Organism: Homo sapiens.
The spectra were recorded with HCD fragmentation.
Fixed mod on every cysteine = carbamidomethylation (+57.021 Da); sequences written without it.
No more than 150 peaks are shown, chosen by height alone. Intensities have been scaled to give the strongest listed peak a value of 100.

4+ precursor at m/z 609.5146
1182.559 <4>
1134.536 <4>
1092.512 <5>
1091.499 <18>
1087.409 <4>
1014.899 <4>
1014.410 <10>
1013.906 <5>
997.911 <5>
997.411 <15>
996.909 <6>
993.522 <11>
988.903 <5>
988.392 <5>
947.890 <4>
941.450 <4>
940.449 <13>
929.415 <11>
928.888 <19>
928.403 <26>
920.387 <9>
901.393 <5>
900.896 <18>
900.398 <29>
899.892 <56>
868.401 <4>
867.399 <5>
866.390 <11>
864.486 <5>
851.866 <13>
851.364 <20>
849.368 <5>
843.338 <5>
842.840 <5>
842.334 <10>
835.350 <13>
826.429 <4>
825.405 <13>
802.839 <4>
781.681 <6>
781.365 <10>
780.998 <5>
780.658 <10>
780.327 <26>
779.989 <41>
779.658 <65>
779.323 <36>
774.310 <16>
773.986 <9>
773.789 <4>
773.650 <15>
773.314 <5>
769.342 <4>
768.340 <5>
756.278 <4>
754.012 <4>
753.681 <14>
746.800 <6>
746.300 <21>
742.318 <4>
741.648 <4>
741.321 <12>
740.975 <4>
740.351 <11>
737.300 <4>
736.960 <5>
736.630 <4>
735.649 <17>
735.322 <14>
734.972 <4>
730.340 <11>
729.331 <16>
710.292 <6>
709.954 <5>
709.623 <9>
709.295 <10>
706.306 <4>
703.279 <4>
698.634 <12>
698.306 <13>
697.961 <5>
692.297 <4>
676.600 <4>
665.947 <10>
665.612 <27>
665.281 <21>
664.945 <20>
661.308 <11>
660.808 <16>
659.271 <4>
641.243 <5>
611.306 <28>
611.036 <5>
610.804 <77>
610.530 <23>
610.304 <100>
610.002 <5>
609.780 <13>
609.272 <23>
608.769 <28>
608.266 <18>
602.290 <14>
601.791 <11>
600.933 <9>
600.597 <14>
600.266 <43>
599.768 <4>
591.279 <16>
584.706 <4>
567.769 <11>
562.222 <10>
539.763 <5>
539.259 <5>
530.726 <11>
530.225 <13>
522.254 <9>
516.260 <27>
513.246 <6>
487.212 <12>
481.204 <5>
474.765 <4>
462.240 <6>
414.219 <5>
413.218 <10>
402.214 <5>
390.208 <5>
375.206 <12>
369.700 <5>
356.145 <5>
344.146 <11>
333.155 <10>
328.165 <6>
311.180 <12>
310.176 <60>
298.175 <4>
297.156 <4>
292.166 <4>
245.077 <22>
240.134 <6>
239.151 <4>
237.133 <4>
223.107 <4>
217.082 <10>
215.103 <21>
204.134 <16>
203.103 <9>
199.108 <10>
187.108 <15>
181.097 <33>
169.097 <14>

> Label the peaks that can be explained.
310.176 (y2 +YK), 522.254 (y4 +PD), 413.218 (y6^2 +FR), 940.449 (y7 +D), 539.259 (y8^2 +H), 1134.536 (y9 +G), 567.769 (y9^2), 660.808 (y10^2 +W), 996.909 (y15^2), 664.945 (y15^3), 697.961 (y16^3 +V), 740.975 (y17^3 +E), 779.323 (y18^3 +D), 215.103 (b2 +VD), 344.146 (b3 +E), 709.295 (b17^3), 292.166 (y2-H2O), 988.392 (y15-NH3^2), 997.411 (b16-NH3^2), 187.108 (a2), 481.204 (int. DEVH), 311.180 (y2 iso1), 539.763 (y8^2 iso1), 661.308 (y10^2 iso1), 665.281 (y15^3 iso1), 665.612 (y15^3 iso2), 665.947 (y15^3 iso3), 709.623 (b17^3 iso1), 709.954 (b17^3 iso2), 710.292 (b17^3 iso3), 779.658 (y18^3 iso1), 779.989 (y18^3 iso2), 780.327 (y18^3 iso3), 941.450 (y7 iso1), 997.911 (b16-NH3^2 iso1)

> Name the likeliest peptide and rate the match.
#1 VDEVHCCSQWGHDFRPDYK (99%)

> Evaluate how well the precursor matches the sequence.
The calculated m/z is 609.5128, so the error is +3.0 ppm.

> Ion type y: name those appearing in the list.
y2, y4, y6, y7, y8, y9, y10, y15, y16, y17 and y18.

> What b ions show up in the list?
b2, b3 and b17.